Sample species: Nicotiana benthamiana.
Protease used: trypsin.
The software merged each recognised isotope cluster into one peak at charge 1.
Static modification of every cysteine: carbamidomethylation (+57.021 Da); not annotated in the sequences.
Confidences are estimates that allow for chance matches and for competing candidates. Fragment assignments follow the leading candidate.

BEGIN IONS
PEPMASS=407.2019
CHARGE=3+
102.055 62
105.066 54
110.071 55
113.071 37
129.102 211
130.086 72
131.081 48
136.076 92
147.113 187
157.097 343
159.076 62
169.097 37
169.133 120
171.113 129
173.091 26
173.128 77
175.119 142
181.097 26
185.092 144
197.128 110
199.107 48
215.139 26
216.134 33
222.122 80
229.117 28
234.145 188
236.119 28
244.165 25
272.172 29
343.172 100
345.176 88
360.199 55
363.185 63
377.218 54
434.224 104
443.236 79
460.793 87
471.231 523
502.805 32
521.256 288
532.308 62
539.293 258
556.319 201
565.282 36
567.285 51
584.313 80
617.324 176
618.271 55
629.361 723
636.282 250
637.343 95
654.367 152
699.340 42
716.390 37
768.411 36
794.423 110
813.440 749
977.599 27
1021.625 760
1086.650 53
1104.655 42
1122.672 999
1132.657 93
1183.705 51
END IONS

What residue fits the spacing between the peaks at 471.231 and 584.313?
The gap equals 113.082 and corresponds to leucine or isoleucine (L/I), which has a residue mass of 113.084.

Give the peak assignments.
mz,ion
102.055,immonium E
129.102,y1-H2O
130.086,y1-NH3
147.113,y1
173.091,y3-H2O++
216.134,y2-H2O
234.145,y2
236.119,b4++
343.172,b3
345.176,y3-H2O
363.185,y3
434.224,y4
443.236,a4
471.231,b4
521.256,y5
556.319,a5
567.285,b5-NH3
584.313,b5
618.271,y6-H2O
636.282,y6
699.340,b6

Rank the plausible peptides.
* ARDQLDSAESK | 99%

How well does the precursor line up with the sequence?
Using the theoretical m/z of 407.2020, one obtains an error of -0.1 ppm.

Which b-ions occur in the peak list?
b3, b4, b5 and b6.